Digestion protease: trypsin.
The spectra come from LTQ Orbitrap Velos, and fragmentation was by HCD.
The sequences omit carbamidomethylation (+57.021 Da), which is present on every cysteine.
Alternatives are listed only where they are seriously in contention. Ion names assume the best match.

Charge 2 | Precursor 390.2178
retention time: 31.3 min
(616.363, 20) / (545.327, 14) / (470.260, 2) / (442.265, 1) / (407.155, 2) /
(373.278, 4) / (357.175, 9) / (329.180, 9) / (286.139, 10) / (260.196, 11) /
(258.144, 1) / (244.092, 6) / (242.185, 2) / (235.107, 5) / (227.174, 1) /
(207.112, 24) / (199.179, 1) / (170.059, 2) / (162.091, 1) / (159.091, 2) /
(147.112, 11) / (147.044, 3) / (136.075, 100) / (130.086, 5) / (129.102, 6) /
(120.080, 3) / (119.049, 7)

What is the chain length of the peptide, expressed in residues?
Length: 7 residues.

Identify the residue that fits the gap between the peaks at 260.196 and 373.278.
The gap equals 113.082 and corresponds to leucine or isoleucine (L/I), which has a residue mass of 113.084.

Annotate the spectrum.
y1 +K (147.112) | y2 +I (260.196) | y3 +I (373.278) | y5 +GD (545.327) | y6 +A (616.363) | b2 +YA (235.107) | b4 +GD (407.155) | y1-H2O (129.102) | y1-NH3 (130.086) | y2-H2O (242.185) | a2 (207.112) | II-CO internal (199.179) | II internal (227.174) | AGD internal (244.092) | GDI internal (286.139) | AGDI internal (357.175) | Imm-Y (136.075)

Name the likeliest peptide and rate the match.
YAGDIIK, confident

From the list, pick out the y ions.
y1, y2, y3, y5 and y6.